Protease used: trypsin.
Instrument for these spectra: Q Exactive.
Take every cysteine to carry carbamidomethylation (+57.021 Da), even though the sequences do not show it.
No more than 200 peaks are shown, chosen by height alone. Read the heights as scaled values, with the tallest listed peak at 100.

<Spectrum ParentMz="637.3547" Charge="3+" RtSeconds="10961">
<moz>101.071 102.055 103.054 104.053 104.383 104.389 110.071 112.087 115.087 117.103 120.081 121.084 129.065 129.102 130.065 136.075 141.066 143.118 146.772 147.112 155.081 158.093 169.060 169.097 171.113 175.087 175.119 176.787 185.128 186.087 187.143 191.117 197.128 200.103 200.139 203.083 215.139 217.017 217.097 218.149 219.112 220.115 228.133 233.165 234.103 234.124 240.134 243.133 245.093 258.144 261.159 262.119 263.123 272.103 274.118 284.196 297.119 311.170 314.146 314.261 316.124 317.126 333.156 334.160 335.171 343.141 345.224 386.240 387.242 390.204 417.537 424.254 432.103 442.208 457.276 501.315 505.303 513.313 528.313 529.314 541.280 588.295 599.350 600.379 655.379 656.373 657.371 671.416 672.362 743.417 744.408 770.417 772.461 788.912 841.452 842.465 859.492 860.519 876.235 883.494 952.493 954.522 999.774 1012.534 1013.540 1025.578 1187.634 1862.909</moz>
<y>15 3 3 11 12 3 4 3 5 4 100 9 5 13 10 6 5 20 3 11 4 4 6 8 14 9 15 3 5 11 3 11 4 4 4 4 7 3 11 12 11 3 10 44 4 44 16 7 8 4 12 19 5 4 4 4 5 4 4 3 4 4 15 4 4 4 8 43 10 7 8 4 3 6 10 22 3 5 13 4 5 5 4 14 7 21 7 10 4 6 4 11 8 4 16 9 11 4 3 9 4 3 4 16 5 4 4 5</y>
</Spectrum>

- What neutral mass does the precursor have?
  Mass (neutral) 1909.042 Da, computed as (m/z − 1.00728) × 3.

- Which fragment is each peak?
  imm Q 101.071
imm M 104.053
y1-H2O 129.102
a2 143.118
y1 147.112
b2 171.113
int. GAA 200.103
y2-H2O 200.139
y2 218.149
int. AAP 240.134
int. GTV 258.144
int. VIA 284.196
int. AAAP 311.170
int. QGQ 314.146
y4 386.240
y4 M+1 387.242
b5-H2O 442.208
y5 457.276
y6 528.313
y6 M+1 529.314
b6-H2O 541.280
y7 599.350
y8 656.373
y8 M+1 657.371
b8 743.417
y10 841.452

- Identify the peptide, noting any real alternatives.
  1. VAMGTVIAVVQGQGAAAPAAK	99%

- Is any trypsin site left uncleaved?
  Zero missed sites.

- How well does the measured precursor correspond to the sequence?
  The calculated value is m/z 637.3558, and the resulting error is -1.7 ppm.